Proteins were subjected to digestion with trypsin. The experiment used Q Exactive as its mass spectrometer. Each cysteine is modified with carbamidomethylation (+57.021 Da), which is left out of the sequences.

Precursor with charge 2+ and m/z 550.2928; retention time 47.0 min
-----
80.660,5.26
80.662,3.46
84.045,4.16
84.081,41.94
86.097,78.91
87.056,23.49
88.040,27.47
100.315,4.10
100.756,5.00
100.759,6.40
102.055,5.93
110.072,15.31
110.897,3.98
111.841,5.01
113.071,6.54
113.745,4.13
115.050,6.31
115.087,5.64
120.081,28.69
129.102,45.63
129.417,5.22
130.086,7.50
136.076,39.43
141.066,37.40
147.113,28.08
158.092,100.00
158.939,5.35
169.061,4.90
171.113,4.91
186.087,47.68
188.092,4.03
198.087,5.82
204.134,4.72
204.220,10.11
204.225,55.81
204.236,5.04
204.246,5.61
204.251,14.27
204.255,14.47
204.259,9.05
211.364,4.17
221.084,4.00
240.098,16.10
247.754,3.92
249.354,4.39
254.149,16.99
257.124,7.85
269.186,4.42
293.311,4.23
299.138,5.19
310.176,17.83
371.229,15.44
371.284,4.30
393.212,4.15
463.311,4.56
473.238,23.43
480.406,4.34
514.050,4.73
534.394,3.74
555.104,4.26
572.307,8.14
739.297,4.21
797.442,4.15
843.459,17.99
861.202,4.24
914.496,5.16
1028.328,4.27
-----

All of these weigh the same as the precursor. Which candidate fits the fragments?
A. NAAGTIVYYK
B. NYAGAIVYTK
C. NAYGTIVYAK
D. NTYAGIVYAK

A, sequence NAAGTIVYYK. Matches (b and y ions) = 8 for A, 1 for B, 3 for C and 1 for D.

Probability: 0.99
Interpreted peaks: 84.081 is immonium K-17 | 86.097 is immonium L/I | 87.056 is a1 | 129.102 is y1-18 | 130.086 is y1-17 | 136.076 is immonium Y | 147.113 is y1 | 158.092 is a2 | 169.061 is b2-17 | 186.087 is b2 | 240.098 is b3-17 | 257.124 is b3 | 310.176 is y2 | 371.229 is int(GTIV) | 473.238 is y3 | 572.307 is y4 | 843.459 is y7 | 914.496 is y8